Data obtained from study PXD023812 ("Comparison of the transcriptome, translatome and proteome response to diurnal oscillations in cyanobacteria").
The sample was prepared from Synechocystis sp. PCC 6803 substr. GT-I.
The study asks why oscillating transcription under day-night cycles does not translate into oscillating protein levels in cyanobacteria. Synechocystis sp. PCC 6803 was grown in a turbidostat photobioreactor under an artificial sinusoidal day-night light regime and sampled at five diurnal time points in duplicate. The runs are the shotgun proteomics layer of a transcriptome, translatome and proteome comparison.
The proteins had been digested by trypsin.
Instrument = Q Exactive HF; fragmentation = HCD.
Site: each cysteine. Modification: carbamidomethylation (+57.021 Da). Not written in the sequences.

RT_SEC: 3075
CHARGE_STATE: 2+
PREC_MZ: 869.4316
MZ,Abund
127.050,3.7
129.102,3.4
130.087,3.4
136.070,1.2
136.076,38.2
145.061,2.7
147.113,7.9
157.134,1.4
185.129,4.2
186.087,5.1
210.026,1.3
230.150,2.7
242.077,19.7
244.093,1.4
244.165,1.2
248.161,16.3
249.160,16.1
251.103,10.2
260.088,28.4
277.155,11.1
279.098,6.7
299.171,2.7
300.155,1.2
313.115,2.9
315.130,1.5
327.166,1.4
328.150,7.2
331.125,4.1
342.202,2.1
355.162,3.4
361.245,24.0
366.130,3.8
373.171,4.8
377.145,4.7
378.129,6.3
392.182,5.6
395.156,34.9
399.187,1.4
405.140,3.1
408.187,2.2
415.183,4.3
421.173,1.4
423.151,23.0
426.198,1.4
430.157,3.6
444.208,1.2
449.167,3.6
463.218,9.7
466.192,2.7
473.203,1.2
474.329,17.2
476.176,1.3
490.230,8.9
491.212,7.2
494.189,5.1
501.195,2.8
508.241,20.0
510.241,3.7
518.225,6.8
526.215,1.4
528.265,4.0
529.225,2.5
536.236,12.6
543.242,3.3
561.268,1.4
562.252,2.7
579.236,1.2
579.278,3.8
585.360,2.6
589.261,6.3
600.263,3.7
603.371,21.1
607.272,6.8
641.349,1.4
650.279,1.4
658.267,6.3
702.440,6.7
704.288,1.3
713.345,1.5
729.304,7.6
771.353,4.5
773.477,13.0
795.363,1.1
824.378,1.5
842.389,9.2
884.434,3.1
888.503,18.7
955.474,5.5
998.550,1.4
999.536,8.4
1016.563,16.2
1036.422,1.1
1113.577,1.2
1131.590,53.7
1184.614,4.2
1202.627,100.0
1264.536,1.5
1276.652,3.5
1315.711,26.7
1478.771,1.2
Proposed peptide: GSDYLADQDAVEILTK
Match probability: 0.99
Mods: none
Formula: C75H120N18O29
Precursor mass error: +1.0 ppm
Backbone bonds with an ion: 14 of 15
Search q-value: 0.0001
Organism: Synechocystis sp.
Order not fixed by the main ion series: G1-S2
Fragment ions: b2-H2O at 127.05; y1-H2O at 129.10; y1-NH3 at 130.09; immonium Y at 136.08; b2 at 145.06; y1 at 147.11; int. LA-CO at 157.13; int. LA at 185.13; y2-H2O at 230.15; b3-H2O at 242.08; int. DQ at 244.09; y2 at 248.16; int. YL-CO at 249.16; int. DY-CO at 251.10; b3 at 260.09; int. YL at 277.16; int. DY at 279.10; int. LAD at 300.16; int. ADQ at 315.13; int. VEI at 342.20; y3 at 361.25; int. SDY at 366.13; int. DYL at 392.18; a4 at 395.16; b4-H2O at 405.14; int. DAVE at 415.18; b4 at 423.15; int. ADQD at 430.16; int. DYLA at 463.22; y4 at 474.33; a5 at 508.24; b5-H2O at 518.23; b5 at 536.24; a6 at 579.28; y5-H2O at 585.36; b6-H2O at 589.26; y5 at 603.37; b6 at 607.27; y6 at 702.44; b7-H2O at 704.29; y7 at 773.48; y8 at 888.50; y9-H2O at 998.55; y9-NH3 at 999.54; y9 at 1016.56; b10 at 1036.42; y10-H2O at 1113.58; y10 at 1131.59; y11-H2O at 1184.61; y11 at 1202.63; b12 at 1264.54; y12 at 1315.71; y13 at 1478.77